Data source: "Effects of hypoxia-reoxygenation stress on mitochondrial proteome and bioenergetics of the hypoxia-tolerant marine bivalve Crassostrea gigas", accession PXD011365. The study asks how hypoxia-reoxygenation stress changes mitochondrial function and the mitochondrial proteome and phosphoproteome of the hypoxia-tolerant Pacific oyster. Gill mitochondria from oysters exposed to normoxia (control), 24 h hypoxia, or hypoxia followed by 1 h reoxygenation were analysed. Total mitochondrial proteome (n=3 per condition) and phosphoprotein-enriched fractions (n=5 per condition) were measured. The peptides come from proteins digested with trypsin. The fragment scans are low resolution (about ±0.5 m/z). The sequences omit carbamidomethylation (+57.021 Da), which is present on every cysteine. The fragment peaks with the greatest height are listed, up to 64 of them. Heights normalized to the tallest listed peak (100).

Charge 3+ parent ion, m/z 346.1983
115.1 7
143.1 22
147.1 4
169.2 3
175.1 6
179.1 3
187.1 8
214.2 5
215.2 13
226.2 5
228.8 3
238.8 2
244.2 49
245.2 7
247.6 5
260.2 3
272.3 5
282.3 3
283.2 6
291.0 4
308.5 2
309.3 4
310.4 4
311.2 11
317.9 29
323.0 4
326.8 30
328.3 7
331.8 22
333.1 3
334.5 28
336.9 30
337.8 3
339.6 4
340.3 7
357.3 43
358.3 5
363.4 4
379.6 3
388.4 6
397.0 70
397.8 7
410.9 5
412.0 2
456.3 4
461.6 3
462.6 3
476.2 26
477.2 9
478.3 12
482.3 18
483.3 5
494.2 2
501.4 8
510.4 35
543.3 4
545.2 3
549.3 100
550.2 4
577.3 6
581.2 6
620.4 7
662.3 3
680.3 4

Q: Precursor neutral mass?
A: Multiplying (m/z − 1.00728) by 3 gives a neutral mass of 1035.573 Da.

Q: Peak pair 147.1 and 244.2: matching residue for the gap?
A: Subtraction gives 97.1, which matches the residue mass of proline (P) (97.1).

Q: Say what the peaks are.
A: 147.1 y1 +K; 244.2 y2 +P; 357.3 y3 +L; 456.3 y4 +V; 543.3 y5 +S; 494.2 b4; 581.2 b5 +S; 680.3 b6 +V; 397.0 b7²⁺ +L; 476.2 b4-H2O; 331.8 b6-H2O²⁺; 358.3 y3 M+1; 477.2 b4-H2O M+1

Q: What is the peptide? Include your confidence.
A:
* QHLDSVLPK [99%]

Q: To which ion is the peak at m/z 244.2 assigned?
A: The ion y2 accounts for m/z 244.2: the last 2 residues (PK), charge 1+.